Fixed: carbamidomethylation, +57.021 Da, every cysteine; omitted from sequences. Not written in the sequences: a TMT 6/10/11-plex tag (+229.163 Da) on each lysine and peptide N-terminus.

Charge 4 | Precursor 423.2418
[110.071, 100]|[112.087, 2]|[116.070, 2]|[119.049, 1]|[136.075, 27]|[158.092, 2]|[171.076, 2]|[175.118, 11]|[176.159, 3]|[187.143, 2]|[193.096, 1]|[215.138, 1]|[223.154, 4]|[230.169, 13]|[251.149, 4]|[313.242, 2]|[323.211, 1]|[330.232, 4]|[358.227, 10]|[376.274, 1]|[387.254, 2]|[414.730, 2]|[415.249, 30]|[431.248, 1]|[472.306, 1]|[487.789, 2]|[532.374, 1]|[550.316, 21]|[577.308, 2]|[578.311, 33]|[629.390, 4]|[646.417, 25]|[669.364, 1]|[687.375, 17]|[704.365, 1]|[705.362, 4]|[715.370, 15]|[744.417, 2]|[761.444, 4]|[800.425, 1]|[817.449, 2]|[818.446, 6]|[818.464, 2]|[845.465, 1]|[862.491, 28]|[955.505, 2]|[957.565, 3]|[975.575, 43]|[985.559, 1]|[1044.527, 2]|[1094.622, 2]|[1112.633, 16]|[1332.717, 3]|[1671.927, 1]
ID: QGYHLTDNKR, firm, 99%
Monoisotopic mass: 1688.9364 Da
Error: +1.0 ppm
Intensity explained: 92%
Bonds covered: 9 of 9
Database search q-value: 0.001
Measured neutral mass: 1688.938 Da
Specificity: one end was not made by the enzyme
Stretches of unproven order: none
Fragment ions: {"imm H": 110.071, "imm R-NH3": 112.087, "imm Y": 136.075, "y1-NH3": 158.092, "y1": 175.118, "int. LT-CO": 187.143, "int. LT": 215.138, "int. HL-CO": 223.154, "whole tag": 230.169, "int. HL": 251.149, "a1": 330.232, "b1": 358.227, "a2": 387.254, "b5^2": 414.730, "b2": 415.249, "int. NK": 472.306, "y2": 532.374, "a3": 550.316, "b3": 578.311, "y3-NH3": 629.390, "y3": 646.417, "a4": 687.375, "b4": 715.370, "y4-NH3": 744.417, "y4": 761.444, "y5-NH3": 845.465, "y5": 862.491, "y6-H2O": 957.565, "y6": 975.575, "b7": 1044.527, "y7-H2O": 1094.622, "y7": 1112.633, "y9": 1332.717}

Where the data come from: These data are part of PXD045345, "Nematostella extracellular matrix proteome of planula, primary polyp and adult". The origin of the sample is Nematostella vectensis. Recorded for this sample: material: decellularized mesoglea (extracellular matrix). The proteins underwent trypsin digestion. Spectrometer: Q Exactive.